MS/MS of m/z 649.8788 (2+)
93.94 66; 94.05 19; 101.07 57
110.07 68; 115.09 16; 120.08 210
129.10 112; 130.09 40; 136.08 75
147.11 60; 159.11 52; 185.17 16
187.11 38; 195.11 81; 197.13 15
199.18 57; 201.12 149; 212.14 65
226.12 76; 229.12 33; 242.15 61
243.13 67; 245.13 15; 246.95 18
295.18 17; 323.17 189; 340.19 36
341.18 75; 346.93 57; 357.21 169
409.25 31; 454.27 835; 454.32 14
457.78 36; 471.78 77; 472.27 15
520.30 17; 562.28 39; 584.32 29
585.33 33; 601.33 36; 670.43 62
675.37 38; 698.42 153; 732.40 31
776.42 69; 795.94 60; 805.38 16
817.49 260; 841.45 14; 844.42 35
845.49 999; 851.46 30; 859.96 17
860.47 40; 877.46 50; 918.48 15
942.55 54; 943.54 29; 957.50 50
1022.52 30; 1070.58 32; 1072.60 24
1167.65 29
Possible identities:
  ILRDSIFPPQI (0.99)
Molecular formula: C61H99N15O16 | Error: +2.8 ppm | Bonds covered: 6 of 10 | Precursor neutral mass: 1297.743 Da | Residues whose order the peaks leave open: I1-S5
Fragment assignments:
93.94 66 [unassigned]; 94.05 19 [unassigned]; 101.07 57 [immonium Q]
110.07 68 [unassigned]; 115.09 16 [unassigned]; 120.08 210 [immonium F]
129.10 112 [unassigned]; 130.09 40 [unassigned]; 136.08 75 [unassigned]
147.11 60 [unassigned]; 159.11 52 [unassigned]; 185.17 16 [unassigned]
187.11 38 [unassigned]; 195.11 81 [int. PP]; 197.13 15 [unassigned]
199.18 57 [a(2)]; 201.12 149 [int. SI]; 212.14 65 [unassigned]
226.12 76 [int. PQ]; 229.12 33 [unassigned]; 242.15 61 [y(2)-H2O]
243.13 67 [y(2)-NH3]; 245.13 15 [int. FP]; 246.95 18 [unassigned]
295.18 17 [unassigned]; 323.17 189 [int. PPQ]; 340.19 36 [y(3)-NH3]
341.18 75 [unassigned]; 346.93 57 [unassigned]; 357.21 169 [y(3)]
409.25 31 [unassigned]; 454.27 835 [y(4)]; 454.32 14 [unassigned]
457.78 36 [unassigned]; 471.78 77 [b(8)++]; 472.27 15 [unassigned]
520.30 17 [b(9)++]; 562.28 39 [unassigned]; 584.32 29 [b(10)++]
585.33 33 [b(5)]; 601.33 36 [y(5)]; 670.43 62 [unassigned]
675.37 38 [unassigned]; 698.42 153 [b(6)]; 732.40 31 [unassigned]
776.42 69 [unassigned]; 795.94 60 [unassigned]; 805.38 16 [unassigned]
817.49 260 [a(7)]; 841.45 14 [unassigned]; 844.42 35 [unassigned]
845.49 999 [b(7)]; 851.46 30 [unassigned]; 859.96 17 [unassigned]
860.47 40 [unassigned]; 877.46 50 [unassigned]; 918.48 15 [unassigned]
942.55 54 [b(8)]; 943.54 29 [unassigned]; 957.50 50 [unassigned]
1022.52 30 [unassigned]; 1070.58 32 [unassigned]; 1072.60 24 [unassigned]
1167.65 29 [b(10)]
Another precursor seems to contribute: DLQTTRELLTTLQEASK [z=3] - 147.11 (y(1)); 229.12 (b(2)); 562.28 (y(5)); 675.37 (y(6)); 776.42 (y(7)); 844.42 (b(7)); 877.46 (y(8)); 957.50 (b(8)); 1070.58 (b(9))

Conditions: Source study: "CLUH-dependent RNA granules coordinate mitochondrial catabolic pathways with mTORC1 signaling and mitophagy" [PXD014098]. Sample organism: Mus musculus. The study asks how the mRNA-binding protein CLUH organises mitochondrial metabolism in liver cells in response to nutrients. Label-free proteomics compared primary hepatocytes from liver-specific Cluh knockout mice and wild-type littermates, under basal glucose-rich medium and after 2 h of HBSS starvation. Sample details: material: primary hepatocytes; genotype: liver-specific Cluh knockout. Proteolysis was carried out with trypsin. Data were collected with HCD fragmentation on Q Exactive.